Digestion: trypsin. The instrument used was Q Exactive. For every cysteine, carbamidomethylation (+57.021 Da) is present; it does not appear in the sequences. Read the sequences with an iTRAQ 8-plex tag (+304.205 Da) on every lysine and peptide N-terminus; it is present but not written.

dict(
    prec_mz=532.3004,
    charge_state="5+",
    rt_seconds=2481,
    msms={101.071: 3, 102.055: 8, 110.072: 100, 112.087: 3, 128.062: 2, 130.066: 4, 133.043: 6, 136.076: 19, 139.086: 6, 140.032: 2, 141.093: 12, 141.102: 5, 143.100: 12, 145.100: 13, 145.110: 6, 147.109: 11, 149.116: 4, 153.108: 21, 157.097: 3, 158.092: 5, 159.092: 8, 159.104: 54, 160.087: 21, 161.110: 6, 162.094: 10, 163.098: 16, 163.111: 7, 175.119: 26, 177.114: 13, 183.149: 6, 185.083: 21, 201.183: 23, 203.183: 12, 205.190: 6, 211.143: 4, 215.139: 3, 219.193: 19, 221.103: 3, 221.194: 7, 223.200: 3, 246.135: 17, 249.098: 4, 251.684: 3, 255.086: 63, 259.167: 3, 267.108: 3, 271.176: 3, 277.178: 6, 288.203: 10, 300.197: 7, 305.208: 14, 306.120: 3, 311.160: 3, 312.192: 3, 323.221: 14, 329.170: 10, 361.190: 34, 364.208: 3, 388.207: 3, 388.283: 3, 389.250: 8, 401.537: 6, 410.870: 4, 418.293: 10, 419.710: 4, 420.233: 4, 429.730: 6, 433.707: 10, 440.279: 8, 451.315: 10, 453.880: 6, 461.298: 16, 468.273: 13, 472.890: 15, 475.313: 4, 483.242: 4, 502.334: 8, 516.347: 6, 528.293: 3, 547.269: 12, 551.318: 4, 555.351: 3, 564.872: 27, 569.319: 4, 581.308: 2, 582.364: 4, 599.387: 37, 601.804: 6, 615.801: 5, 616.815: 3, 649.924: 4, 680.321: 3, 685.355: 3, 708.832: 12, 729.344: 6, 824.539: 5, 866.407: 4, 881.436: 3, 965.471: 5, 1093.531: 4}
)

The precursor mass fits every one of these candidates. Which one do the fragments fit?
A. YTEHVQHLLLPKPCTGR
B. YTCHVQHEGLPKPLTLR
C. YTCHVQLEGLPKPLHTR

Select B (YTCHVQHEGLPKPLTLR). b and y ions matched in the spectrum: 3 for A, 24 for B and 10 for C.

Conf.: almost certain
Identified fragments:
101.07 → imm(Q)
102.06 → imm(E)
110.07 → imm(H)
112.09 → imm(R-NH3)
133.04 → imm(C(cam))
136.08 → imm(Y)
158.09 → y1-NH3
175.12 → y1
271.18 → y2-NH3
288.20 → y2
300.20 → y5(2+)
305.21 → intact tag
312.19 → PLT internal
389.25 → y3
410.87 → b7(3+)
433.71 → b4(2+)
440.28 → a1
453.88 → b8(3+)
468.27 → b1
472.89 → b9(3+)
483.24 → b5(2+)
502.33 → y4
516.35 → y6(2+)
547.27 → b6(2+)
551.32 → b2-H2O
564.87 → y7(2+)
569.32 → b2
582.36 → y5-NH3
599.39 → y5
615.80 → b7(2+)
649.92 → y9(2+)
680.32 → b8(2+)
708.83 → b9(2+)
729.34 → b3
866.41 → b4
965.47 → b5
1093.53 → b6